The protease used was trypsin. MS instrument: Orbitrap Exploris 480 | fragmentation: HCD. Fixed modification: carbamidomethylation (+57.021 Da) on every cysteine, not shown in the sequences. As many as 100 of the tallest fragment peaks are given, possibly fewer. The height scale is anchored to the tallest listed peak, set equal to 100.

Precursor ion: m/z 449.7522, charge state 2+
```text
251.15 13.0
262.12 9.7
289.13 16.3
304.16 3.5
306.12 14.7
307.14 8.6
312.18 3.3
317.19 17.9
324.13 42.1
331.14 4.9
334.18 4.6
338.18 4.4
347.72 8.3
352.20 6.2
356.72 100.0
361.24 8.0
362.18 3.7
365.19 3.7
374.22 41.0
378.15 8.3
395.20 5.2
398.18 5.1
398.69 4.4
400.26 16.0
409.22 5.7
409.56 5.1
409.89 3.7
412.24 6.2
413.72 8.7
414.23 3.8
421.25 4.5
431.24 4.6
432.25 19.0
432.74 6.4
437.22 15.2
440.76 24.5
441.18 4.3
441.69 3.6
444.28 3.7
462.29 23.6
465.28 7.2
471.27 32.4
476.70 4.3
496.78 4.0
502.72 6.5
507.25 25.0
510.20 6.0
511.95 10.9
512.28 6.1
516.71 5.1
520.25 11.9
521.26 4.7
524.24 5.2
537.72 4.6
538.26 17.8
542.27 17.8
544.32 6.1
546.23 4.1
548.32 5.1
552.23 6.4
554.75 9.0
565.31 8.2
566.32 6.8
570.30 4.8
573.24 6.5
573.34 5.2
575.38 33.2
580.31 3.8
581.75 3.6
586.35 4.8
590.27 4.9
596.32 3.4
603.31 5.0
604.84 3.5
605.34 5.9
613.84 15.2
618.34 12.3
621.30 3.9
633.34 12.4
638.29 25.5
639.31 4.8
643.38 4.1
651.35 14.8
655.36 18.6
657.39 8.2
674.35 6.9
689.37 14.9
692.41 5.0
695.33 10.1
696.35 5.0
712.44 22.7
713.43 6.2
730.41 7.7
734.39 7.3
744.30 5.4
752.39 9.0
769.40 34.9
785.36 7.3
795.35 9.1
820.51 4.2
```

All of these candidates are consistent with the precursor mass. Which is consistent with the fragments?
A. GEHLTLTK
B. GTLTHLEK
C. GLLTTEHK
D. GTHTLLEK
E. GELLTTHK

A fits best. Matches (b and y ions) = 11 for A, 3 for B, 2 for C, 3 for D and 4 for E.

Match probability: 99%
Peak identities: y_3 +LTK = 361.24, y_4 +T = 462.29, y_5 +L = 575.38, y_6 +H = 712.44, y_6^2 = 356.72, y_7^2 +E = 421.25, b_3 +GEH = 324.13, b_4 +L = 437.22, b_5 +T = 538.26, b_6 +L = 651.35, b_7 +T = 752.39, y_4-18 = 444.28, y_6-18^2 = 347.72, y_7-18^2 = 412.24, b_3-18 = 306.12, b_5-18 = 520.25, b_6-18 = 633.34, b_7-18 = 734.39, a_4 = 409.22, HLT internal = 352.20, HLTL internal = 465.28